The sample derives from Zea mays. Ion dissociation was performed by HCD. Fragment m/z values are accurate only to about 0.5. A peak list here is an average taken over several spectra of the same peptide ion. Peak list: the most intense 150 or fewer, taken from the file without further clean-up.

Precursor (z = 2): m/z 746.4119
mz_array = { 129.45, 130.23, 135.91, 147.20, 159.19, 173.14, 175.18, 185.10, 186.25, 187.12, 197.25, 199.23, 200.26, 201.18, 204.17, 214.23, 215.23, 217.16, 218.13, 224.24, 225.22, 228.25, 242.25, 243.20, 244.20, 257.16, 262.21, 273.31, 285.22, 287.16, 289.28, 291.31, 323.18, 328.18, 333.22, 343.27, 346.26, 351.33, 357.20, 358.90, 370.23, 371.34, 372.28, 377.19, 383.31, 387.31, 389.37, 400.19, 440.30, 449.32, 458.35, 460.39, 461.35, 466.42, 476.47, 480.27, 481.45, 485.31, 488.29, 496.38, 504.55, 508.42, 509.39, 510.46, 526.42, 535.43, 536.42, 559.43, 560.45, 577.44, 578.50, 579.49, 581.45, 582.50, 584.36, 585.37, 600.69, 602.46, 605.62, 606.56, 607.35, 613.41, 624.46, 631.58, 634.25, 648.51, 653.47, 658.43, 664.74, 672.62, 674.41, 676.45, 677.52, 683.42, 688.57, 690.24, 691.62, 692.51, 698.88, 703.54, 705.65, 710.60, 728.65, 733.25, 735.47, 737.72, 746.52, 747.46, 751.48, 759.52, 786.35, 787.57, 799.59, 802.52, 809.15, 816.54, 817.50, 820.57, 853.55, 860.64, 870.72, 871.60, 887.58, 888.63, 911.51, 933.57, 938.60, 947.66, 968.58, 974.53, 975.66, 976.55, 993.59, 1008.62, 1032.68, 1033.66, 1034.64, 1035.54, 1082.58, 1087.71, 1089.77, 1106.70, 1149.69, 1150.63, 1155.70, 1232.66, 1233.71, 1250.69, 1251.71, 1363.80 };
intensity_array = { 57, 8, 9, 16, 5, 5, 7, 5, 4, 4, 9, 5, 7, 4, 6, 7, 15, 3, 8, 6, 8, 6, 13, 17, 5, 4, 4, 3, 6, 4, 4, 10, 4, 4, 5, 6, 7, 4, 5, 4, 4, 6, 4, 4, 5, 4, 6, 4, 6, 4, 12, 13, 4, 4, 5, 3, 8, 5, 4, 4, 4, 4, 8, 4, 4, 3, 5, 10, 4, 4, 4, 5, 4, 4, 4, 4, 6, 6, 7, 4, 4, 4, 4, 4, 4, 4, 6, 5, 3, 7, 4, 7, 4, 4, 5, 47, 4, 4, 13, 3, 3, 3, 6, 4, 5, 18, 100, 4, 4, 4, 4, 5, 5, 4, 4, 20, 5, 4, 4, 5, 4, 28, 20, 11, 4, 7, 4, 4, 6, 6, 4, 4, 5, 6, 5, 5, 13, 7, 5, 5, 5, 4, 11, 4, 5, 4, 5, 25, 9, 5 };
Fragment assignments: 147.20 y1 | 218.13 y2 | 289.28 y3 | 346.26 y4 | 460.39 y5 | 559.43 y6 | 672.62 y7 | 759.52 y8 | 816.54 y9 | 887.58 y10 | 1034.64 y11 | 1149.69 y12 | 1250.69 y13 | 1363.80 y14 | 242.25 b2 | 343.27 b3 | 458.35 b4 | 676.45 b6 | 820.57 b8 | 933.57 b9 | 1032.68 b10 | 200.26 y2-H2O | 1232.66 y13-H2O | 1233.71 y13-NH3 | 224.24 b2-H2O | 225.22 b2-NH3 | 440.30 b4-H2O | 658.43 b6-H2O | 802.52 b8-H2O | 214.23 a2 | 577.44 a5 | 648.51 a6 | 737.72 p-H2O^2+ | 461.35 y5 13C | 560.45 y6 13C | 677.52 b6 13C | 817.50 y9 13C | 888.63 y10 13C | 1035.54 y11 13C | 1150.63 y12 13C | 1251.71 y13 13C
Possible peptides:
#1 KLTDFAGSIVNGAAK 0.99
Modified residues: none; Molecular formula: C66H110N18O21; Bonds covered: 14 of 14; Residues whose order the peaks leave open: none